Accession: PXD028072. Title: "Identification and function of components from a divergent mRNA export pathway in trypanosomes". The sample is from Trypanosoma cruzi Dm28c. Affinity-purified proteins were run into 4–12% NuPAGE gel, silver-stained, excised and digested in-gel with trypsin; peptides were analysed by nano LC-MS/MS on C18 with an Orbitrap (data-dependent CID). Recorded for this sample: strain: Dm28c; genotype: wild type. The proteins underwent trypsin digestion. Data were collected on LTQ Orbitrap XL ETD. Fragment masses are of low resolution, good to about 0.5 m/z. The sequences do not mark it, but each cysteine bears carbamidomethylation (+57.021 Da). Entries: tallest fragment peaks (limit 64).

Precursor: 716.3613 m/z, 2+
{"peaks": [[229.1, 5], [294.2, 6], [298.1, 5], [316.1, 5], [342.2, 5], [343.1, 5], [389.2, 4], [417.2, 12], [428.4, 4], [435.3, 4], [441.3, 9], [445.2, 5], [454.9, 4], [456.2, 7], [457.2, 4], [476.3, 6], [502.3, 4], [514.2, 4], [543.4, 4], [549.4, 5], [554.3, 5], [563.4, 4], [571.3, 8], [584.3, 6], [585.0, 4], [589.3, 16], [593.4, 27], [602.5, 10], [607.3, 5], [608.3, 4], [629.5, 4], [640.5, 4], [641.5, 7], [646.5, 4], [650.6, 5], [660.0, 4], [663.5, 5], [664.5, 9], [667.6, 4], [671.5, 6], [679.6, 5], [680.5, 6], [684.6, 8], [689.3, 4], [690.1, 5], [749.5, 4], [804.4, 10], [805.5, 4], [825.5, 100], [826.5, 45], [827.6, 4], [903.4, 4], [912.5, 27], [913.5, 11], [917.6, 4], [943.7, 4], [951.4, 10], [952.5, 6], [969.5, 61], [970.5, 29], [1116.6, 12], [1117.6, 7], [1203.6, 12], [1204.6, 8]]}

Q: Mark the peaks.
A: y2 at 294.2, y3 at 441.3, y4 at 554.3, y5 at 641.5, y7 at 825.5, y8 at 912.5, y9 at 969.5, y10 at 1116.6, y11 at 1203.6, y11 2+ at 602.5, b2 at 229.1, b3 at 316.1, b6 at 607.3, y9-H2O at 951.4, y11-H2O 2+ at 593.4, b3-H2O at 298.1, b4-H2O at 445.2, b5-H2O at 502.3, b6-H2O at 589.3, a4 at 435.3, y7 M+1 at 826.5, y8 M+1 at 913.5, y9 M+1 at 970.5, y10 M+1 at 1117.6, y11 M+1 at 1204.6

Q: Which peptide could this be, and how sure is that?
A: IDSFGSPSSLFFK
Probability correct: 0.99

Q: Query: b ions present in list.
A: b2, b3 and b6.